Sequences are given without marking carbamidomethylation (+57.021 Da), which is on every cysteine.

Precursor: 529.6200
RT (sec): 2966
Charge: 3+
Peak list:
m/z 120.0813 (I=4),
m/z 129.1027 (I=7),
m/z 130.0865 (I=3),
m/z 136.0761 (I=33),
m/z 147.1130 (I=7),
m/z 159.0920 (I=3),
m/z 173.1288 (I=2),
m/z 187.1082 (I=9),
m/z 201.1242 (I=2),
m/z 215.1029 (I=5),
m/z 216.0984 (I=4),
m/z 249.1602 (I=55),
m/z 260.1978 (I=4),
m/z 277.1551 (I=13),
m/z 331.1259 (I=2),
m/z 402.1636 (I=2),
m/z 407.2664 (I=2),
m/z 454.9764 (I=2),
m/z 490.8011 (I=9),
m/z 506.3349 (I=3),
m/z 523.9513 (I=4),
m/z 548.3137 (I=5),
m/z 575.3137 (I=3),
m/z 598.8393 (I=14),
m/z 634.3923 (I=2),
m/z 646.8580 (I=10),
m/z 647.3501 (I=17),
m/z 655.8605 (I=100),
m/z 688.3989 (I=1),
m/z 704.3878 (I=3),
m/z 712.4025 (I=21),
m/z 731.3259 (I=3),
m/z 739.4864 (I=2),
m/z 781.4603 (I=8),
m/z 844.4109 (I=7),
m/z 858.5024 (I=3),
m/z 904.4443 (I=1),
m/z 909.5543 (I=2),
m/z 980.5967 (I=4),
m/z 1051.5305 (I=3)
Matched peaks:
m/z 120.0813: imm(F)
m/z 129.1027: y1-H2O
m/z 130.0865: y1-NH3
m/z 136.0761: imm(Y)
m/z 147.1130: y1
m/z 216.0984: internal-NT
m/z 249.1602: a2
m/z 260.1978: y2
m/z 277.1551: b2
m/z 331.1259: internal-NTD
m/z 402.1636: internal-NTDA
m/z 407.2664: y3
m/z 490.8011: y8^2
m/z 506.3349: y4
m/z 523.9513: parent-NH3^3
m/z 548.3137: y9^2
m/z 598.8393: y10^2
m/z 634.3923: y5
m/z 646.8580: y11-H2O^2
m/z 647.3501: y11-NH3^2
m/z 655.8605: y11^2
m/z 712.4025: y12^2
m/z 781.4603: y6
m/z 909.5543: y7
m/z 980.5967: y8
Candidate: YINTDAKFQVFLK (probable, 90%)
Elemental formula: C76H115N17O20; Monoisotopic mass: 1585.8504 Da; Precursor error: -7.7 ppm; Intensity explained: 87%; Source protein: Short transient receptor potential channel 4-associated protein (TRPC4AP, Q8TEL6); Protein's organism: Homo sapiens

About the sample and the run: organism=Homo sapiens. Protease used: trypsin. Fragment ions were generated by HCD.